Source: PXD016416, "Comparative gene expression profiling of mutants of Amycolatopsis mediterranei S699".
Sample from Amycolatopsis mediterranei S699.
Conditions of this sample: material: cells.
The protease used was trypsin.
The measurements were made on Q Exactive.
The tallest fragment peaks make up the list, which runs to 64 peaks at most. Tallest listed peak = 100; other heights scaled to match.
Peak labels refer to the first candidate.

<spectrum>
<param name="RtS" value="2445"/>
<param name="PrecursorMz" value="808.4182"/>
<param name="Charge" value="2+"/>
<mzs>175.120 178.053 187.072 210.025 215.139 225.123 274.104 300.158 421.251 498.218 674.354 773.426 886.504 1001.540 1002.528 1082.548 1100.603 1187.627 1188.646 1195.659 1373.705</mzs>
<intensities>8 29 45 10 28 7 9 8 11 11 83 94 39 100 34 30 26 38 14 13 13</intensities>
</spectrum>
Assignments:
1001.540: y10
773.426: y8
674.354: y7
187.072: internal GE
886.504: y9
1187.627: y12
215.139: a2
1100.603: y11
1373.705: y14
498.218: b5-H2O
274.104: internal GES
175.120: y1
300.158: b3
225.123: b2-H2O
Top hit: ELGESVDIVGGNVATR (0.99)
Modified residues: none
Molecular formula: C67H114N20O26
Matched intensity: 78%
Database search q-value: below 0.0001
Organism: Amycolatopsis mediterranei
Neutral mass: 1614.822 Da
Residues whose order the peaks leave open: E1-L2, G10-T15